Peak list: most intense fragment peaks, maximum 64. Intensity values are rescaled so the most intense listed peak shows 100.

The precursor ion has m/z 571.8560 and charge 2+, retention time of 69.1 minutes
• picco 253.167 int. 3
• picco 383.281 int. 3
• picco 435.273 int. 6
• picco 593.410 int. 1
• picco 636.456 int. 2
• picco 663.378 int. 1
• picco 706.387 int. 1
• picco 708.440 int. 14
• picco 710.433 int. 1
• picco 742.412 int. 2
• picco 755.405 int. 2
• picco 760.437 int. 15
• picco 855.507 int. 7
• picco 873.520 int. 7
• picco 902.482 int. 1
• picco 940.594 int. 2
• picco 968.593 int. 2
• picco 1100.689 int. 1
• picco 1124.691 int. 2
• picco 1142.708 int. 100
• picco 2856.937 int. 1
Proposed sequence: LRLPLDFIR 50%; else LRLPIDFIR 50%
The I/L forms fit the peaks equally well.
Observed mass: 1141.697 Da
Labelled peaks, assuming the first:
435.273 y(3)+
663.378 y(5)+
760.437 y(6)+
873.520 y(7)+
383.281 b(3)+
593.410 b(5)+
708.440 b(6)+
855.507 b(7)+
968.593 b(8)+
253.167 b(2)-NH3+
940.594 a(8)+
1142.708 prec+

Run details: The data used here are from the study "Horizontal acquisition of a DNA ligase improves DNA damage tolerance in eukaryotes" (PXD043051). The sample was taken from Adineta vaga. Sample conditions: material: whole animal soluble protein extract. The enzyme used for digestion was trypsin. Measured on timsTOF Pro.